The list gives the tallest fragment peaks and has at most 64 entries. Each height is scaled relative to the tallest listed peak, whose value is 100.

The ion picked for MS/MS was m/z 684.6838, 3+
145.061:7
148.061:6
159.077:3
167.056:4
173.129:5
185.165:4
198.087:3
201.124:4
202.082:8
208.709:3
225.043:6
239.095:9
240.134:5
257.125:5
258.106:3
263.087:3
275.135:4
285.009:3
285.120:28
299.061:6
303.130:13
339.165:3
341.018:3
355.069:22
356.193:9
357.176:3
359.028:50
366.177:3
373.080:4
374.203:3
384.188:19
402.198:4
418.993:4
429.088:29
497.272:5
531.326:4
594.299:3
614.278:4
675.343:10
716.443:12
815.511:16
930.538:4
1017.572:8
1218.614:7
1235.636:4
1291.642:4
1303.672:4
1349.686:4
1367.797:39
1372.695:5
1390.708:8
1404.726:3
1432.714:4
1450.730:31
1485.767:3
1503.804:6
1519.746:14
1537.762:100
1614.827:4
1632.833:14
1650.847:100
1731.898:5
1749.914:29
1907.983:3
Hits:
1) SGGTVLSTNW[+31.9898]SDVGKRKVE: 90%
PTMs: dioxidation on W10
Elemental formula: C86H142N26O32
Error: +0.6 ppm
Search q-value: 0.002
Source protein: Protein SGT1 homolog (SUGT1, Q9Y2Z0)
Residues: 335-353
Species: Homo sapiens
Measured neutral mass: 2051.030 Da
Annotation: 1650.847 (y14), 1537.762 (y13), 1450.730 (y12), 1749.914 (y15), 285.120 (b4-H2O), 384.188 (b5-H2O), 815.511 (y7), 1519.746 (y13-H2O), 1632.833 (y14-H2O), 303.130 (b4), 716.443 (y6), 675.343 (y11 2+), 202.082 (b3), 1017.572 (y9), 145.061 (b2), 1218.614 (y10-NH3), 148.061 (y1), 497.272 (b6-H2O), 1731.898 (y15-H2O), 173.129 (int. TV-CO), 1432.714 (y12-H2O), 402.198 (b5), 531.326 (y4), 1235.636 (y10), 201.124 (int. TV), 1349.686 (y11), 275.135 (a4), 930.538 (y8), 374.203 (a5), 159.077 (int. GT), 1907.983 (y17)

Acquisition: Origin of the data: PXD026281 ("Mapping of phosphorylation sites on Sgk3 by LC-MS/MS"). Sample: Homo sapiens. Sample conditions: strain: HEK 293T cells (expression host); material: purified recombinant Sgk3 protein; extract: GluC digest. Peptides were produced with Glu-C as the protease. Data were collected on Q Exactive. Peaks come from MaxQuant's processed lists, in which most multiply charged fragments are given as 1+.